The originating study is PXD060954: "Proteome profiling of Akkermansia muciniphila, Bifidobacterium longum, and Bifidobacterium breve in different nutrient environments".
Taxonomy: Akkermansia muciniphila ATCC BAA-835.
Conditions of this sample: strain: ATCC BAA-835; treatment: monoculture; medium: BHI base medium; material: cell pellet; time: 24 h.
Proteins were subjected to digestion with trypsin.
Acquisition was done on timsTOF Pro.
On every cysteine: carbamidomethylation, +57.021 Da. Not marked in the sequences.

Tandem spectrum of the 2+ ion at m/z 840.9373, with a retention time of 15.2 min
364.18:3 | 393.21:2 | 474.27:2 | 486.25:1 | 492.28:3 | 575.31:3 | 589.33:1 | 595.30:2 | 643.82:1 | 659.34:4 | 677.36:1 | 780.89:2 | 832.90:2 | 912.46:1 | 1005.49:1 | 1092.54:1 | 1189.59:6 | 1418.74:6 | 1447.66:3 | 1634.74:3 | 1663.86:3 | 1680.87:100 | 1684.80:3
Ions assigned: 575.31 = y5; 1092.54 = y10; 1189.59 = y11 +P; 595.30 = y11^2; 659.34 = y12^2 +K; 1418.74 = y13 +T; 364.18 = b3 +VYT; 492.28 = b4 +K; 589.33 = b5 +P; 474.27 = b4-H2O; 643.82 = b12-H2O^2; 1680.87 = precursor; 393.21 = int(YTK)
Hits:
- VYTKPGMDITPTVMK | 0.90
Mods: none
Molecular formula: C75H125N17O22S2
Theoretical neutral mass: 1679.8627 Da
Error: -1.5 ppm
Intensity explained: 87%
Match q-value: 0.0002
Organism: Akkermansia muciniphila
Cleavage: one end was not made by the enzyme
Order not shown by the fragments: V1-Y2, G6-T10, P11-K15